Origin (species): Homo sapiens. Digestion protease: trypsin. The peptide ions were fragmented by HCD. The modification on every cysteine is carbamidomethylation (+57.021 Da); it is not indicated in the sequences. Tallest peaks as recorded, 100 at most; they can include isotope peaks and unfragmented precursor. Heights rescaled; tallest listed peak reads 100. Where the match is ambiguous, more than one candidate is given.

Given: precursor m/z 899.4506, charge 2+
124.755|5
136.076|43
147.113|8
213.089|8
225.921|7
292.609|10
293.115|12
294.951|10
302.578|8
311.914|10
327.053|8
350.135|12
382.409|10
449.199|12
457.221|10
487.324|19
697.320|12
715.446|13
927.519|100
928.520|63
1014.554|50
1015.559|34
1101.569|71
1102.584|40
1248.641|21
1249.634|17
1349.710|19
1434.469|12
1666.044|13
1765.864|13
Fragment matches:
| m/z | ion |
|---|---|
| 147.11 | y1 |
| 487.32 | y4 |
| 715.45 | y6 |
| 927.52 | y8 |
| 1014.55 | y9 |
| 1101.57 | y10 |
| 1248.64 | y11 |
| 1349.71 | y12 |
| 449.20 | b4 |
| 697.32 | b6 |
| 213.09 | int(PD) |
| 293.12 | int(YE) |
| 350.14 | int(GYE) |
| 136.08 | immonium Y |
| 928.52 | y8 isotope |
| 1015.56 | y9 isotope |
| 1249.63 | y11 isotope |
Rank 1: VGYETFSSPDLDLNLK
Assignment confidence: very high
Lower-ranked matches: none in contention
Precursor error: +1.9 ppm; Explained intensity: 77%; Source protein: Organic solute transporter subunit alpha (SLC51A, Q86UW1); Protein's organism: Homo sapiens; Order taken from the database: V1-E4, P9-D10, L11-D12, L13-L15